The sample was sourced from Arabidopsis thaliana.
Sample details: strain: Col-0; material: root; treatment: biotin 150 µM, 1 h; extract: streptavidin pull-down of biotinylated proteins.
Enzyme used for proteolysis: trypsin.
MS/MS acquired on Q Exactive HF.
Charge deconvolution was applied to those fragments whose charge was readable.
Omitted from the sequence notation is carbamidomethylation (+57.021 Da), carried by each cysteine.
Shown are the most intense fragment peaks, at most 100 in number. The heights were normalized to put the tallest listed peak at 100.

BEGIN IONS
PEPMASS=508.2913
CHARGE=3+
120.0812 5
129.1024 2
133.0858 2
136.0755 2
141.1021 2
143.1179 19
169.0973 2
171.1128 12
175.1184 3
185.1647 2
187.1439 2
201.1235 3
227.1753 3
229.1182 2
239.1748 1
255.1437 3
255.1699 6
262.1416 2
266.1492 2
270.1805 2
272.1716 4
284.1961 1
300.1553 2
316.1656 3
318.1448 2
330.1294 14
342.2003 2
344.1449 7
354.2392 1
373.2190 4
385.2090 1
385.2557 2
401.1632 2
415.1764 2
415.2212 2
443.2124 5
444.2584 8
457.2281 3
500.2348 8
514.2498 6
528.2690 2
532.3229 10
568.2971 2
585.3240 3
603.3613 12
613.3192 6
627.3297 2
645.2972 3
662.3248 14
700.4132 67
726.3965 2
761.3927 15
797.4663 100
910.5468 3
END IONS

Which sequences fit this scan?
AVVDDILPPAFLPR
Certainty: firm, 99%
Lower-ranked matches: none found

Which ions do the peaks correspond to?
175.1184 y1; 272.1716 y2; 385.2557 y3; 532.3229 y4; 603.3613 y5; 700.4132 y6; 797.4663 y7; 910.5468 y8; 171.1128 b2; 270.1805 b3; 385.2090 b4; 500.2348 b5; 613.3192 b6; 726.3965 b7; 255.1437 y2-NH3; 342.2003 y6-NH3++; 143.1179 a2; 585.3240 a6; 141.1021 PA-CO internal; 169.0973 PA internal; 201.1235 DI-CO internal; 227.1753 IL internal; 229.1182 DI internal; 266.1492 PPA internal; 316.1656 PAF internal; 330.1294 VDD internal; 344.1449 DDI internal; 443.2124 VDDI internal; 457.2281 DDIL internal; 120.0812 immonium F